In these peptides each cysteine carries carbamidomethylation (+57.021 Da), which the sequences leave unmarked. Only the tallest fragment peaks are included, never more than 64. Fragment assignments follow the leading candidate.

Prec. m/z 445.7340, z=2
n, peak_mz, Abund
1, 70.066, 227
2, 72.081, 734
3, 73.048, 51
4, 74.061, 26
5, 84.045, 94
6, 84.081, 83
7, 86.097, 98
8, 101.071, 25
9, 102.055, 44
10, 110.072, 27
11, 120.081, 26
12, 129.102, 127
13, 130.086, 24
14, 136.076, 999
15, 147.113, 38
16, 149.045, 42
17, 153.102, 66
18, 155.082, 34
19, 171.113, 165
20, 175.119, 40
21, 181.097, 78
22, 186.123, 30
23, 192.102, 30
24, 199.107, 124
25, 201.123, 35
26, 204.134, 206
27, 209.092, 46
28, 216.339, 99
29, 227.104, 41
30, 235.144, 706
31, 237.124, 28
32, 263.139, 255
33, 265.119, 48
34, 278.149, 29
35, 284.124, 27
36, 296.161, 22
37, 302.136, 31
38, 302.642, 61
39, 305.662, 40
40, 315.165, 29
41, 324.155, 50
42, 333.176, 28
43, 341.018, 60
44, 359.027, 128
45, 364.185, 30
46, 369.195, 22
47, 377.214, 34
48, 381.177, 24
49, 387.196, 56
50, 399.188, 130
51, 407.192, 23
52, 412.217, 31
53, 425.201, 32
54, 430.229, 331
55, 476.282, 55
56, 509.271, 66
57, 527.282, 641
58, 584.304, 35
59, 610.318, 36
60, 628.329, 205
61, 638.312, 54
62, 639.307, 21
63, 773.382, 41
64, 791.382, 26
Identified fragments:
147.113: y1 +K
204.134: y2 +G
333.176: y3 +E
430.229: y4 +P
527.282: y5 +P
628.329: y6 +T
263.139: b2 +VY
364.185: b3 +T
129.102: y1-H2O
130.086: y1-NH3
186.123: y2-H2O
315.165: y3-H2O
412.217: y4-H2O
509.271: y5-H2O
610.318: y6-H2O
305.662: y6-H2O++
773.382: y7-H2O
387.196: y7-H2O++
235.144: a2
171.113: internal TP-CO
181.097: internal TP-H2O
199.107: internal TP
209.092: internal PE-H2O
227.104: internal PE
237.124: internal YT-CO
265.119: internal YT
278.149: internal TPP-H2O
284.124: internal PEG
296.161: internal TPP
324.155: internal PPE
381.177: internal PPEG
425.201: internal TPPE
70.066: immonium P
72.081: immonium V
74.061: immonium T
84.045: immonium E-H2O
84.081: immonium K-NH3
102.055: immonium E
136.076: immonium Y
Likeliest peptide: VYTPPEGK
P(correct): 0.99
Mods: none
Molecular formula: C41H63N9O13
Monoisotopic mass: 889.4545 Da
Bonds covered: 6 of 7
From protein: Spectrin beta chain (EmuJ_000849000, A0A068YF82)

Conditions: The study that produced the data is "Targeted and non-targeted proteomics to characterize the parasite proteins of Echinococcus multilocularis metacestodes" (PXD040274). Sample origin: Echinococcus multilocularis. Experimental condition: material: metacestode vesicle tissue; method: nanoLC C18, Q Exactive, data-dependent label-free. The digest was prepared with trypsin. Fragmentation by HCD.